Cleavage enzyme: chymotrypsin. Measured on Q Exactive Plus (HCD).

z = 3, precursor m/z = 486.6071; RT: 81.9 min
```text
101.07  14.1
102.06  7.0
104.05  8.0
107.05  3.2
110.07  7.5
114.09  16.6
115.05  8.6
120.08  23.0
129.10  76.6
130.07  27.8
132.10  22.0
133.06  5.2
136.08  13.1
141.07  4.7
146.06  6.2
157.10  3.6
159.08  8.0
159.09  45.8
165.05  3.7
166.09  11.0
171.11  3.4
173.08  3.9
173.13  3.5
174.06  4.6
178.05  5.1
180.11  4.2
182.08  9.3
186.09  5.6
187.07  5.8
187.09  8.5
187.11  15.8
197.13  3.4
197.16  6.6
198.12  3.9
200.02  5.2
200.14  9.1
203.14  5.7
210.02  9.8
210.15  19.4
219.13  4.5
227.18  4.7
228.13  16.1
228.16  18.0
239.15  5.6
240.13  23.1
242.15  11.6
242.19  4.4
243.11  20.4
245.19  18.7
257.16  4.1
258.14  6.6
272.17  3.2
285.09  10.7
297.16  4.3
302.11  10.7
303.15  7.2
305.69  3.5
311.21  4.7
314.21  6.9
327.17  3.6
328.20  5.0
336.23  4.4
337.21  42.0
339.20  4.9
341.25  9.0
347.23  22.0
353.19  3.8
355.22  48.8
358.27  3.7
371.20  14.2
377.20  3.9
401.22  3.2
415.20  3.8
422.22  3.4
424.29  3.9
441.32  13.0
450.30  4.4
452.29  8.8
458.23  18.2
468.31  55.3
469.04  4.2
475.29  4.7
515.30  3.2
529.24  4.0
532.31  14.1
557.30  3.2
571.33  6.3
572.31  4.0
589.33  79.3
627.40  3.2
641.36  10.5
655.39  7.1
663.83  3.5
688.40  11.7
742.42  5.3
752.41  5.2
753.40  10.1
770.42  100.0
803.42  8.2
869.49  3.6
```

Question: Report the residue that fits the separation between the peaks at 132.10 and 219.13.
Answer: That is a gap of 87.03, so it matches serine (S) (residue mass 87.03).

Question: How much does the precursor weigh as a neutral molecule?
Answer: It is 1456.799 Da, since (m/z − 1.00728) × 3 gives that value.

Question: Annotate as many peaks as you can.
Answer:
132.10	y1 +L
219.13	y2 +S
347.23	y3 +K
475.29	y4 +Q
532.31	y5 +G
589.33	y6 +G
688.40	y7 +V
803.42	y8 +D
242.19	b2 +KL
655.39	b5 +NIW
328.20	b5^2+
770.42	b6 +D
869.49	b7 +V
114.09	y1-H2O
258.14	y5-NH3^2+
571.33	y6-H2O
572.31	y6-NH3
339.20	b3-NH3
452.29	b4-NH3
752.41	b6-H2O
753.40	b6-NH3
377.20	b6-NH3^2+
627.40	a5
742.42	a6
243.11	internal GGQ
371.20	internal GGQK
529.24	internal NIWD
101.07	imm(Q)
159.09	imm(W)

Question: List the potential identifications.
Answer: KLNIWDVGGQKSL
ID confidence: confident, 99%
Lower-ranked matches: none close

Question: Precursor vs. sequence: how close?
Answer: The computed m/z is 486.6085; the error is therefore -3.0 ppm.